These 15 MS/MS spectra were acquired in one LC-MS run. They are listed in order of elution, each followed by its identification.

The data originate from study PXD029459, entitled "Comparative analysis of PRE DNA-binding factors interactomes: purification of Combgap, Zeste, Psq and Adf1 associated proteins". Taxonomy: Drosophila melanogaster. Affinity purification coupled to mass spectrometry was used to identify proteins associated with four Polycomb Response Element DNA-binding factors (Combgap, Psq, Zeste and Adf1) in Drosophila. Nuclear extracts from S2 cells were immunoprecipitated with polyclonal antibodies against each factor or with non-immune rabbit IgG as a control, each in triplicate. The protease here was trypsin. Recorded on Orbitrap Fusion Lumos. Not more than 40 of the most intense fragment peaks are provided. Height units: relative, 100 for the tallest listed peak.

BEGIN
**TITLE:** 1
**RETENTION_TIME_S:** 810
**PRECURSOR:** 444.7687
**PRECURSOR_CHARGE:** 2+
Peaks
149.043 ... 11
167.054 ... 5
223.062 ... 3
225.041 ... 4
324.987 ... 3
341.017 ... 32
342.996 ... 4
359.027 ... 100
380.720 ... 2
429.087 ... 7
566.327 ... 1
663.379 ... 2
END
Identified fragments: y5 = 566.327 | y6 +P = 663.379 | y7 2+ +P = 380.720
Sequence: KPPPPPQK
Estimated confidence: 0.90
Monoisotopic mass: 887.5229 Da; Bonds covered: 3 of 7; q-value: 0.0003; Organism: Drosophila melanogaster

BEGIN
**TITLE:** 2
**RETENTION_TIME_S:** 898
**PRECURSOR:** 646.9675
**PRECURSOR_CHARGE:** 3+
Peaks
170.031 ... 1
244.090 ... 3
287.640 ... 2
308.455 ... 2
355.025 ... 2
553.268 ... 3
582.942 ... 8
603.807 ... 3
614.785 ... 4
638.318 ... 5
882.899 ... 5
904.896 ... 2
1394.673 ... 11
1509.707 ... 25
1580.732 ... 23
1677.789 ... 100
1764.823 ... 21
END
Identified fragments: y10 2+ = 553.268 | y11 2+ +T = 603.807 | y13 +ST = 1394.673 | y14 +D = 1509.707 | y15 +A = 1580.732 | y16 +P = 1677.789 | y17 +S = 1764.823 | b18 2+ = 882.899 | b3-H2O = 244.090
Sequence: SSSPADSTTSVGSHHQTPR
Estimated confidence: 0.90
Monoisotopic mass: 1937.8827 Da; Bonds covered: 8 of 18; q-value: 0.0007

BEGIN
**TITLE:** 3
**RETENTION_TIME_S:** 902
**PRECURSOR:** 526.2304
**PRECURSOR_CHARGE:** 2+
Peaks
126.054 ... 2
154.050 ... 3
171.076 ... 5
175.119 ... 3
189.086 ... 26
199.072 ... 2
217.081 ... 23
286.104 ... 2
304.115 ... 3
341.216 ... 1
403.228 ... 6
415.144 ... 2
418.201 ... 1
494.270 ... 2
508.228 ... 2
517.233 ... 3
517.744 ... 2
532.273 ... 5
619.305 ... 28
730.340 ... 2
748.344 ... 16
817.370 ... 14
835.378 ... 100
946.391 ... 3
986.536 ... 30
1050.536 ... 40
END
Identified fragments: y1 +R = 175.119 | y3 +VE = 403.228 | y4 +E = 532.273 | y5 +S = 619.305 | y6 +E = 748.344 | y7 +S = 835.378 | b2 +SE = 217.081 | b3 +S = 304.115 | y6-H2O = 730.340 | y7-H2O = 817.370 | b2-H2O = 199.072 | b3-H2O = 286.104 | b4-H2O = 415.144 | a2 = 189.086
Sequence: SESESEVER
Estimated confidence: 0.99
Monoisotopic mass: 1050.4465 Da; Bonds covered: 6 of 8; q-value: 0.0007

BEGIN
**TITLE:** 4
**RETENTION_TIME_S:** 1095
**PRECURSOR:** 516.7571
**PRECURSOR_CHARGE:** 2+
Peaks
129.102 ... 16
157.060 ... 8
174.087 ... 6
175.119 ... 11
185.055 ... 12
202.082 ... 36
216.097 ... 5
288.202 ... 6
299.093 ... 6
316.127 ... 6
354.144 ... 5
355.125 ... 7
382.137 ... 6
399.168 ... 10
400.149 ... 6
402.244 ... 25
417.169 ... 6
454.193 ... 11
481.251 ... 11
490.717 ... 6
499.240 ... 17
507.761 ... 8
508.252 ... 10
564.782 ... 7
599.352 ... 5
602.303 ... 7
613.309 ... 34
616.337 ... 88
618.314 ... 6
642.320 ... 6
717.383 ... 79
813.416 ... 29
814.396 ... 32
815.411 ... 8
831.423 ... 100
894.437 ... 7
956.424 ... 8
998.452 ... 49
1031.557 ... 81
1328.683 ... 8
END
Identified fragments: y1 +R = 175.119 | y2 +I = 288.202 | y3 +N = 402.244 | y5 +VD = 616.337 | y6 +T = 717.383 | y7 +N = 831.423 | b2 +SN = 202.082 | b3 +N = 316.127 | b4 +T = 417.169 | y7-H2O = 813.416 | y7-NH3 = 814.396 | b2-NH3 = 185.055 | b4-H2O = 399.168 | b4-NH3 = 400.149 | a2 = 174.087 | parent-NH3 2+ = 508.252 | int(NT) = 216.097
Sequence: SNNTVDNIR
Estimated confidence: 0.99
Monoisotopic mass: 1031.4996 Da; Bonds covered: 6 of 8; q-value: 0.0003; Organism: Drosophila melanogaster

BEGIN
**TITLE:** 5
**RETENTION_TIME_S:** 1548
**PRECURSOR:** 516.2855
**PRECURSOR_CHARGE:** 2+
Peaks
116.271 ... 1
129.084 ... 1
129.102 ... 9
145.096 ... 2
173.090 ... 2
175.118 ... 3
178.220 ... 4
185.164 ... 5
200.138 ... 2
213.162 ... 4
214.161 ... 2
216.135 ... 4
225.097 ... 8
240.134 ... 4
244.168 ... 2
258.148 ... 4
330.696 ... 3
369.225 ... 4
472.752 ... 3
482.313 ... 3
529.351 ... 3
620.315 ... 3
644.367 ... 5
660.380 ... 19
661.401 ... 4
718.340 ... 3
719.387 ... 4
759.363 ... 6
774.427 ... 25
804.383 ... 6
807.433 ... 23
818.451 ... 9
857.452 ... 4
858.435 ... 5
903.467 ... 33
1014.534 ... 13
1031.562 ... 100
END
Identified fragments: y1 +R = 175.118 | y5 = 660.380 | y5 2+ = 330.696 | y6 +N = 774.427 | y7 +E = 903.467 | b2 +KE = 258.148 | b7 = 857.452 | b2-H2O = 240.134 | parent = 1031.562
Sequence: KENPLQFR
Estimated confidence: 0.95
Monoisotopic mass: 1030.5560 Da; Bonds covered: 4 of 7; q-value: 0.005

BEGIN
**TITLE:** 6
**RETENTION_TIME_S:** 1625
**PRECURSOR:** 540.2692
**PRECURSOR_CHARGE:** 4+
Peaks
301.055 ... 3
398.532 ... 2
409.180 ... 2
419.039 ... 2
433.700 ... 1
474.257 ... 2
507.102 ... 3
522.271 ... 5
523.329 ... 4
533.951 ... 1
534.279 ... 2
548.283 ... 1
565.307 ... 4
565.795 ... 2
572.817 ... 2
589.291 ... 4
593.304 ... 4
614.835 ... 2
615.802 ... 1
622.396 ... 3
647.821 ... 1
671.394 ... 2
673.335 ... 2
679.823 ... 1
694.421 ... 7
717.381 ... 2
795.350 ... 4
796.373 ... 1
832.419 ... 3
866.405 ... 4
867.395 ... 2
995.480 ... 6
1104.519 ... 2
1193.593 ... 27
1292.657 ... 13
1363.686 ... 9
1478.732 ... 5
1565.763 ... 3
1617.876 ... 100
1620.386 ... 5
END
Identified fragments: y10 = 1193.593 | y10 3+ = 398.532 | y11 +V = 1292.657 | y12 +A = 1363.686 | y13 +D = 1478.732 | y14 +S = 1565.763 | b4 = 409.180 | b5 +I = 522.271 | b6 +A = 593.304 | b8 +SD = 795.350 | b9 +A = 866.405 | b9 2+ = 433.700 | y12-H2O 2+ = 673.335 | a6 = 565.307
Sequence: DHGVIASDAVAQAM[Oxidation]KETDRK
Estimated confidence: 0.90
Monoisotopic mass: 2157.0484 Da; Bonds covered: 7 of 19; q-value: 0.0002; Organism: Drosophila melanogaster

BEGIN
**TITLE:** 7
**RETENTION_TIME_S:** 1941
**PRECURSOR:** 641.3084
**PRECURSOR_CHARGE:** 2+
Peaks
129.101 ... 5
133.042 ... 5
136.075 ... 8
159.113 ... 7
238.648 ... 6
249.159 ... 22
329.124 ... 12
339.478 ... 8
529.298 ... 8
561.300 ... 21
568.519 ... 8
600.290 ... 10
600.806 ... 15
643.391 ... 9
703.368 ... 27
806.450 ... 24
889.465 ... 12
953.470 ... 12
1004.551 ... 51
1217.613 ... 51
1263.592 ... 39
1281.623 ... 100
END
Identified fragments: y5 = 643.391 | y6 +Y = 806.450 | y7 +M[Oxidation] = 953.470 | y9 2+ +PA = 561.300 | b3 +C[Carbamidomethyl]PA = 329.124 | a1 = 133.042 | Imm-Y = 136.075
Sequence: C[Carbamidomethyl]PAM[Oxidation]YQNIIR
Estimated confidence: 0.90
Monoisotopic mass: 1280.6006 Da; Bonds covered: 4 of 9; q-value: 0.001; Organism: Drosophila melanogaster

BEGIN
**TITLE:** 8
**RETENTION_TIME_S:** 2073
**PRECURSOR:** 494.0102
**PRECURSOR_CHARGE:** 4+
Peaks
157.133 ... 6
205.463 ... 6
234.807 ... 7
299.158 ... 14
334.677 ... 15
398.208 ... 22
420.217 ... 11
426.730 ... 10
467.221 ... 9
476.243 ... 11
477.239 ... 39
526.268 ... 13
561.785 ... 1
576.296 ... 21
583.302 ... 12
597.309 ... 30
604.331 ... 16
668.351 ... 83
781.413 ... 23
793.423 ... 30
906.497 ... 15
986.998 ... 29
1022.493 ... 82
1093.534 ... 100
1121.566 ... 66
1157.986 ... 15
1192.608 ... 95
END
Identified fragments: y4 = 398.208 | y5 +Q = 526.268 | y6 +A = 597.309 | y6 2+ = 299.158 | y7 +A = 668.351 | y7 2+ = 334.677 | y9 2+ +AL = 426.730 | b9 = 1022.493 | b10 +V = 1121.566 | b11 +A = 1192.608 | b5-H2O = 604.331 | b8-H2O 2+ = 467.221
Sequence: HQDKLEAEAVALAAQHGGK
Estimated confidence: 0.90
Monoisotopic mass: 1972.0126 Da; Bonds covered: 7 of 18; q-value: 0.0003

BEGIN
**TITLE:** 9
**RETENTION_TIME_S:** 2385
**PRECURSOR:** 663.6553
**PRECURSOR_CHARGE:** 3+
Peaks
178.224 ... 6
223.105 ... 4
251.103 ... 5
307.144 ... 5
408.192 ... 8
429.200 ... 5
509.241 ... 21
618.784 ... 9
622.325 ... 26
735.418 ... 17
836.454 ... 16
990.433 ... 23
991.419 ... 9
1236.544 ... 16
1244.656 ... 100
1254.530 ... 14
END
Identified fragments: y2 +C[Carbamidomethyl]K = 307.144 | y3 +T = 408.192 | y4 +T = 509.241 | y5 +L = 622.325 | y6 +L = 735.418 | y7 +T = 836.454 | b10 = 990.433 | b12 +YT = 1254.530 | b9-H2O 2+ = 429.200 | b12-H2O = 1236.544 | b12-H2O 2+ = 618.784
Sequence: KSELGDSGTDYTLLTTC[Carbamidomethyl]K
Estimated confidence: 0.90
Monoisotopic mass: 1987.9408 Da; Bonds covered: 7 of 17; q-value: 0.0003; Organism: Drosophila melanogaster

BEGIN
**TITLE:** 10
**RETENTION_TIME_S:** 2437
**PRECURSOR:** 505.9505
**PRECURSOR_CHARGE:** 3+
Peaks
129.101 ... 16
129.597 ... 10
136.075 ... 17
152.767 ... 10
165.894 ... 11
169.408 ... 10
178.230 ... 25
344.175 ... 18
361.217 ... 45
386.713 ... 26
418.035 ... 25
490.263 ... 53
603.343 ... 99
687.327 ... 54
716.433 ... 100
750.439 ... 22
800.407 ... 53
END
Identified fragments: y3 +SVR = 361.217 | y4 +E = 490.263 | y5 +L = 603.343 | y6 +L = 716.433 | b6 = 687.327 | b6 2+ = 344.175 | b7 +I = 800.407
Sequence: VDKTNEILLESVR
Estimated confidence: 0.90
Monoisotopic mass: 1514.8304 Da; Bonds covered: 5 of 12; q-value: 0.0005; Organism: Drosophila melanogaster

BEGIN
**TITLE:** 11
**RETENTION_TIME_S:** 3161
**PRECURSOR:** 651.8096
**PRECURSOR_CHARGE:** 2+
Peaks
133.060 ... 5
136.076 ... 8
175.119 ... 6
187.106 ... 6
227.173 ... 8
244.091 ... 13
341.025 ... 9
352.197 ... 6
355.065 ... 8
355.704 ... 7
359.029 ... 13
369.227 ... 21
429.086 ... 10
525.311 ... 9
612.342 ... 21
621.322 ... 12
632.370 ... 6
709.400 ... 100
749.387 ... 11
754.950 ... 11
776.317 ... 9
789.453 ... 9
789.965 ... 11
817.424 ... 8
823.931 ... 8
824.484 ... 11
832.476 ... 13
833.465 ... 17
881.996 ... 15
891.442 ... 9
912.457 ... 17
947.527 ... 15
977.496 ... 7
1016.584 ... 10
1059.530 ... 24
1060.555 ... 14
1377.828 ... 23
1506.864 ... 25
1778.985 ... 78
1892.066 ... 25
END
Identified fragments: y1 +R = 175.119 | y6 = 749.387 | y7 +Y = 912.457 | y8 +F = 1059.530 | b2 +DQ = 244.091 | Imm-Y = 136.076
Sequence: DQFYQFGEIR
Estimated confidence: 0.90
Monoisotopic mass: 1301.6041 Da; Bonds covered: 4 of 9; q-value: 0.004; Organism: Drosophila melanogaster

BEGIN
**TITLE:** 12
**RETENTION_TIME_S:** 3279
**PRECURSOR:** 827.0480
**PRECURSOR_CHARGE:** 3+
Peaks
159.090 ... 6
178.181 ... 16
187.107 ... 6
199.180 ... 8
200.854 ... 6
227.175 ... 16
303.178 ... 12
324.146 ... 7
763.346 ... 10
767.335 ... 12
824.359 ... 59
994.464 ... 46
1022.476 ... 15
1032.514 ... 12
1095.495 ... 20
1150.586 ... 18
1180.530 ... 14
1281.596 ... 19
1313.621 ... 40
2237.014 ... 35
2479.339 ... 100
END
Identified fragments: y2 +QR = 303.178 | y6 = 767.335 | y7 +G = 824.359 | y9 +GI = 994.464 | y11 +WT = 1281.596 | b2 +WH = 324.146 | b10-H2O = 1180.530 | b13-NH3 2+ = 763.346 | b18-H2O 2+ = 1022.476 | Imm-W = 159.090
Sequence: WHIETSNTQTWTGIGFSDDQR
Estimated confidence: 0.90
Monoisotopic mass: 2478.1200 Da; Bonds covered: 6 of 20; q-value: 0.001

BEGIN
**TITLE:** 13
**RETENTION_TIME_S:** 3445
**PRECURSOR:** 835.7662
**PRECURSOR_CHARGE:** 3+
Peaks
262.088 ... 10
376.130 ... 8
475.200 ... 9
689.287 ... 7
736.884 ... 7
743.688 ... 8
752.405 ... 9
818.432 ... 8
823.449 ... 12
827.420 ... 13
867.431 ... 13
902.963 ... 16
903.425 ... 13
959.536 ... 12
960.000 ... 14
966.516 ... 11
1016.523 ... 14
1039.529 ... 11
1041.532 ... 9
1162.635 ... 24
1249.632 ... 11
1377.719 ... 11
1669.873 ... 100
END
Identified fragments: y7 = 752.405 | y8 +A = 823.449 | y11 +PEI = 1162.635 | y13 +QS = 1377.719 | y17 2+ = 902.963 | b2 +TC[Carbamidomethyl] = 262.088 | b3 +N = 376.130 | b4 +V = 475.200
Sequence: TC[Carbamidomethyl]NVLLALDQQSPEIAAGVHVNR
Estimated confidence: 0.90
Monoisotopic mass: 2504.2806 Da; Bonds covered: 8 of 22; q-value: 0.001; Organism: Drosophila melanogaster

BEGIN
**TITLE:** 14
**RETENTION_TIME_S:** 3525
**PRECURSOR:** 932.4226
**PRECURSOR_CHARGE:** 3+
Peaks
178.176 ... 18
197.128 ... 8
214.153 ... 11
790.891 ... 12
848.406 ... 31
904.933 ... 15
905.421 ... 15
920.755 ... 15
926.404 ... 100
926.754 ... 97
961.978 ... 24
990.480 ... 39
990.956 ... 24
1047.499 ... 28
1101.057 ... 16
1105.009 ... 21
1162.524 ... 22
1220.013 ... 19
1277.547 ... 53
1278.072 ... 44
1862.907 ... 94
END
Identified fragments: y13 2+ = 790.891 | y14 2+ +D = 848.406 | y15 2+ +I = 904.933 | y16 2+ +N = 961.978 | y17 2+ +G = 990.480 | y18 2+ +N = 1047.499 | y19 2+ +D = 1105.009 | y20 2+ +D = 1162.524 | y22 2+ +DD = 1277.547 | a2 = 214.153 | parent-H2O 3+ = 926.404 | parent-NH3 3+ = 926.754
Sequence: QLDDDDNGNIDLSESDDFLREELK
Estimated confidence: 0.90
Monoisotopic mass: 2794.2417 Da; Bonds covered: 9 of 23; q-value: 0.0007

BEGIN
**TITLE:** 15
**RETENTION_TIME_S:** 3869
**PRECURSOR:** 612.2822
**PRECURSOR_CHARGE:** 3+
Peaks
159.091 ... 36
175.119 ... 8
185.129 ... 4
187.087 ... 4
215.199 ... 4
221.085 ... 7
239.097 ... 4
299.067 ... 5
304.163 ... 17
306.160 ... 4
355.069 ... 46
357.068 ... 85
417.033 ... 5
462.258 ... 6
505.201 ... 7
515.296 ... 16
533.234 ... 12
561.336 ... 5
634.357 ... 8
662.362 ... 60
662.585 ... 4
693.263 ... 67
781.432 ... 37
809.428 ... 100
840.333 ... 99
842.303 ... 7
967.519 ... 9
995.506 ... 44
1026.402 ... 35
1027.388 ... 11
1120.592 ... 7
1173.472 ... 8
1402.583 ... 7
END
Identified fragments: y1 +R = 175.119 | y2 +E = 304.163 | y4 +ND = 533.234 | y5 +C[Carbamidomethyl] = 693.263 | y6 +F = 840.333 | y7 +W = 1026.402 | y8 +F = 1173.472 | b5 = 515.296 | b6 +F = 662.362 | b7 +F = 809.428 | b8 +W = 995.506 | y7-NH3 2+ = 505.201 | a7 = 781.432 | a8 = 967.519 | Imm-W = 159.091
Sequence: RSLSAFFWFC[Carbamidomethyl]NDER
Estimated confidence: 0.99
Monoisotopic mass: 1833.8257 Da; Bonds covered: 8 of 13; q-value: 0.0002